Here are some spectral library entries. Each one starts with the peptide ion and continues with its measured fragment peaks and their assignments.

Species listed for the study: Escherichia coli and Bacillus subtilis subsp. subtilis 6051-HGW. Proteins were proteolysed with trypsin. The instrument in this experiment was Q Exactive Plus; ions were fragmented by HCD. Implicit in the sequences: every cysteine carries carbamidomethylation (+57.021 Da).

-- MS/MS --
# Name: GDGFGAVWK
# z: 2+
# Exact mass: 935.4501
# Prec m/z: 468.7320
70.0657 [63], 72.0814 [264] Imm-V, 84.0447 [158],
84.0813 [379] Imm-K-NH3, 86.0970 [649], 96.7741 [233],
96.7808 [72], 101.0713 [167], 120.0808 [844] Imm-F,
127.0503 [806], 129.1020 [354] y1-H2O, 130.0864 [230] y1-NH3,
136.0757 [194], 145.0609 [272] a2, 147.1128 [307] y1,
159.0912 [393] Imm-W, 173.0553 [535] b2, 177.1020 [415] internal GF-CO,
201.1242 [52], 205.0974 [76] internal GF, 212.0664 [56] b3-H2O,
228.1350 [53] internal GAV, 230.0778 [210] b3, 274.1185 [279],
298.1559 [63], 313.1292 [64], 315.1804 [54] y2-H2O,
331.1397 [830], 333.1558 [66] internal GFGA, 333.1912 [713] y2,
349.1496 [59], 404.2308 [51], 414.2128 [143] internal GAVW,
432.2630 [137] y3, 459.7273 [77] prec-H2O(2+), 503.2946 [64] y4,
539.7792 [49], 560.3184 [999] y5, 707.3843 [65] y6,
764.4017 [171] y7
Posterior probability: 99%